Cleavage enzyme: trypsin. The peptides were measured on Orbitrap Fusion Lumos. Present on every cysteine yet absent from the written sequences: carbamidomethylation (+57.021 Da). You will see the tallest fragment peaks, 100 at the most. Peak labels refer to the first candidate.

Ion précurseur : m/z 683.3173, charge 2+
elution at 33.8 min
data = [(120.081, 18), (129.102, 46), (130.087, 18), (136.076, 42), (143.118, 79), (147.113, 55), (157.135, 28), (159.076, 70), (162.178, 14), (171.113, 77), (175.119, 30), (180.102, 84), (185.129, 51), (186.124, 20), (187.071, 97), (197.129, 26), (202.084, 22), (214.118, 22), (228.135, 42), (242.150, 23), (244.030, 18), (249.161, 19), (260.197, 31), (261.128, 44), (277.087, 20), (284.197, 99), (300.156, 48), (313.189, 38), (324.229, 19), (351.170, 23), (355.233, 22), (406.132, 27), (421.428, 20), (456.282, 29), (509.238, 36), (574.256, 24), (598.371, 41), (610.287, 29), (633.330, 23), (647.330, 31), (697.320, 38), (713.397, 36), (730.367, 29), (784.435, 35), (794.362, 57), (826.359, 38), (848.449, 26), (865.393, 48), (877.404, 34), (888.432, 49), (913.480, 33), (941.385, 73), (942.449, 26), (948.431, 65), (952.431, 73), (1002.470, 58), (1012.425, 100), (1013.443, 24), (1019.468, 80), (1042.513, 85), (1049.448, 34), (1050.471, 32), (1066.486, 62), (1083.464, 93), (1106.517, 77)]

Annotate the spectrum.
187.071 (b2), 952.431 (y8), 159.076 (a2), 1002.470 (y9-CH4SO), 794.362 (y6), 147.113 (y1), 888.432 (y8-CH4SO), 865.393 (y7), 300.156 (b3), 129.102 (y1-H2O), 1049.448 (y9-NH3), 260.197 (y2), 647.330 (y5), 730.367 (y6-CH4SO), 406.132 (int M(+15.99)EE), 130.087 (y1-NH3)

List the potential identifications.
#1 DALNSAM(+15.99)EEEIK [firm]

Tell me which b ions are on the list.
b2 and b3.

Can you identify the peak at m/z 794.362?
The m/z 794.362 peak is y6, meaning the last 6 residues (MEEEIK), charge 1+.

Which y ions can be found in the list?
y1, y2, y5, y6, y7 and y8.

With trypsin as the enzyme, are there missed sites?
Count: 0.